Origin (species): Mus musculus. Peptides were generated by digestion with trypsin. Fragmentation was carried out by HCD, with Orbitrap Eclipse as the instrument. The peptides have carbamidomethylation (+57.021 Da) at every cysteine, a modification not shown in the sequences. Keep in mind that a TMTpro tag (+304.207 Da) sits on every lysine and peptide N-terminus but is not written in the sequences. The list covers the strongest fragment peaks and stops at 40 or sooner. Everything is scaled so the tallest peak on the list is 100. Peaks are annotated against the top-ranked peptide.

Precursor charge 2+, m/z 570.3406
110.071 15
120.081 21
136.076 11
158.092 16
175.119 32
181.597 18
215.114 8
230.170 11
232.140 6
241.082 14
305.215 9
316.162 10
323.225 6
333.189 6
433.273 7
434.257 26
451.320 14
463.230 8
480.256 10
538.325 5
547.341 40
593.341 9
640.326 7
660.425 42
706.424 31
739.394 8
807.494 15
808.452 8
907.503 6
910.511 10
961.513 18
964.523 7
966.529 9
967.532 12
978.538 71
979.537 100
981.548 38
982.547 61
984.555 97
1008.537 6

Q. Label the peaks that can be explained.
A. b3 at 660.425, b2 at 547.341, y1 at 175.119, y6 at 706.424, b1 at 434.257, immonium F at 120.081, y1-NH3 at 158.092, b4 at 807.494, y3-NH3 at 316.162, y4 at 480.256, tag ion at 305.215, y5 at 593.341, y4-NH3 at 463.230, y2-NH3 at 215.114, y3 at 333.189, y2 at 232.140

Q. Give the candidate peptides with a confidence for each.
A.
1. ELIFTGR [very high]

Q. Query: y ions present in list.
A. y1, y2, y3, y4, y5 and y6.

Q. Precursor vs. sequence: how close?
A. The theoretical m/z is 570.3408, which gives an error of -0.4 ppm.

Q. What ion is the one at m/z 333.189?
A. The signal at m/z 333.189 corresponds to y3, namely the last 3 residues (TGR), charge 1+.

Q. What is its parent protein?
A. Enoyl-CoA hydratase domain-containing protein 2, mitochondrial (Echdc2, Q3TLP5), residues 192 to 198.